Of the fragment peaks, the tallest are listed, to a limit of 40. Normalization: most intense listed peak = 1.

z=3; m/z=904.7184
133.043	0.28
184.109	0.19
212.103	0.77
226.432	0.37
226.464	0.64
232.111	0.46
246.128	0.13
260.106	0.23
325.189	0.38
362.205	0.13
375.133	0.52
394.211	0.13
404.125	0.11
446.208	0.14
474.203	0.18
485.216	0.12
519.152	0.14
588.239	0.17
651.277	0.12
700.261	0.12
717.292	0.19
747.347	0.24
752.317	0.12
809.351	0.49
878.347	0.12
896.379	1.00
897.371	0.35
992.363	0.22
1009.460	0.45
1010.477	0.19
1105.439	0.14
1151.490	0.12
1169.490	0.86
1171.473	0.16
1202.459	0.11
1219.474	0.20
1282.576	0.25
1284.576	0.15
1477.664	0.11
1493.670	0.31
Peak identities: y3 +NTK (362.205), y4++ +E (246.128), y5 +C[+57.0215] (651.277), y6 +T (752.317), y7 +G (809.351), y8 +S (896.379), y9 +L (1009.460), y10 +C[+57.0215] (1169.490), y11 +I (1282.576), y13 +PN (1493.670), y13++ (747.347), b2 +C[+57.0215]V (260.106), b3 +D (375.133), b4 +V (474.203), b5 +N (588.239), b6 +E (717.292), b8 +C[+57.0215]D (992.363), b9 +L (1105.439), b10 +N (1219.474), y10-H2O (1151.490), b6-NH3 (700.261), b10-NH3 (1202.459), a1 (133.043), a2 (232.111), a4 (446.208), int. NP-CO (184.109), int. NP (212.103), int. LNP (325.189), int. NEC[+57.0215] (404.125), int. PNIC[+57.0215] (485.216), int. NEC[+57.0215]D (519.152)
Peptide matches: {"C[+57.0215]VDVNEC[+57.0215]DLNPNIC[+57.0215]LSGTC[+57.0215]ENTK": 0.99}
Molecular formula: C106H174N32O43S4 | Cleavages seen: 17 of 22 | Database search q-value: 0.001 | Protein match: Fibrillin-1 (FBN1, P35555) | Organism: Homo sapiens | Precursor neutral mass: 2711.133 Da | Specificity: one end was not made by the enzyme

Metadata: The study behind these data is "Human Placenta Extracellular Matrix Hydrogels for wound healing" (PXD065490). Species: Homo sapiens. Sample details: material: decellularized placental extracellular matrix. Protein digestion was performed with trypsin. For these measurements the instrument was Orbitrap Exploris 480.